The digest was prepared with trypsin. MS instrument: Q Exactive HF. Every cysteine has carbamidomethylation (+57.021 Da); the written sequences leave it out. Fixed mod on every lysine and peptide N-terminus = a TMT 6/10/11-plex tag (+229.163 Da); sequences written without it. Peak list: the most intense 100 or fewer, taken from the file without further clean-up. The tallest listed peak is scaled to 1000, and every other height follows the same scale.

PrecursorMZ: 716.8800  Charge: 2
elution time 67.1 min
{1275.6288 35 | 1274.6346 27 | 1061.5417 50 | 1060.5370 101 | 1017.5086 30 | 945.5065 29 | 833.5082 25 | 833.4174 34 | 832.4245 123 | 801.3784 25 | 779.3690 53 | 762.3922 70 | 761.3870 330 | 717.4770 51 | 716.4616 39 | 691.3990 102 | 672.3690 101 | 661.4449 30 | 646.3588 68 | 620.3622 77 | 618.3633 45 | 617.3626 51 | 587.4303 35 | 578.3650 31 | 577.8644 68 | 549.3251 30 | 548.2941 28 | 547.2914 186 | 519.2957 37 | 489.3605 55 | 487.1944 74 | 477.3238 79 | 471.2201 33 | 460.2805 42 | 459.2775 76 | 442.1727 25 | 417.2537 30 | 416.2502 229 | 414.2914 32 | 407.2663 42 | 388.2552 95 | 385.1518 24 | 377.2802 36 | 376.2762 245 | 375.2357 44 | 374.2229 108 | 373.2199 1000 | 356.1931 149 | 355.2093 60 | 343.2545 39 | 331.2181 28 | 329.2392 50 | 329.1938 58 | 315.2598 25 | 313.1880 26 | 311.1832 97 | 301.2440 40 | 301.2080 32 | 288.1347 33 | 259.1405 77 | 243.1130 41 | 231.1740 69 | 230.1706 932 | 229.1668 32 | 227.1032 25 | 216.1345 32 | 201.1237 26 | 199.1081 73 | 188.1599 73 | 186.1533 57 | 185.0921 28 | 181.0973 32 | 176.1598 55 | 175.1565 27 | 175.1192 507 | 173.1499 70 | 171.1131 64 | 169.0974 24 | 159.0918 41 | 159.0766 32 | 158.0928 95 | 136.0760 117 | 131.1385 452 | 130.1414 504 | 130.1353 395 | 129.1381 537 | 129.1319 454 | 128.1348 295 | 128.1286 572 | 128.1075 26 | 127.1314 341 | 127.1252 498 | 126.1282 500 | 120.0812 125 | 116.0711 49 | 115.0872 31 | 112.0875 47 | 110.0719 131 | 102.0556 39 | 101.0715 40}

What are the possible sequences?
WMVDAIDPTR
Match confidence: 0.99
Competing matches: none

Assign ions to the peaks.
175.12 [y1] | 373.22 [y3] | 672.37 [y6] | 1017.51 [y9] | 416.25 [b1] | 547.29 [b2] | 646.36 [b3] | 761.39 [b4] | 832.42 [b5] | 945.51 [b6] | 1060.54 [b7] | 158.09 [y1-NH3] | 259.14 [y2-NH3] | 355.21 [y3-H2O] | 356.19 [y3-NH3] | 471.22 [y4-NH3] | 388.26 [a1] | 519.30 [a2] | 171.11 [int(PT-CO)] | 181.10 [int(PT-H2O)] | 199.11 [int(PT)] | 112.09 [imm. R-NH3] | 159.09 [imm. W] | 230.17 [cleaved tag] | 126.13 [reporter ion] | 127.13 [reporter ion] | 127.13 [reporter ion] | 128.13 [reporter ion] | 128.13 [reporter ion] | 129.13 [reporter ion] | 129.14 [reporter ion] | 130.14 [reporter ion] | 130.14 [reporter ion] | 131.14 [reporter ion] | 231.17 [cleaved tag iso1] | 374.22 [y3 iso1] | 417.25 [b1 iso1] | 548.29 [b2 iso1] | 762.39 [b4 iso1] | 1061.54 [b7 iso1]

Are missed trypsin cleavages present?
Missed cleavages: none.

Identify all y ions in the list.
y1, y3, y6 and y9.

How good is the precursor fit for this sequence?
Since the calculated m/z is 716.8764, the error works out to +5.0 ppm.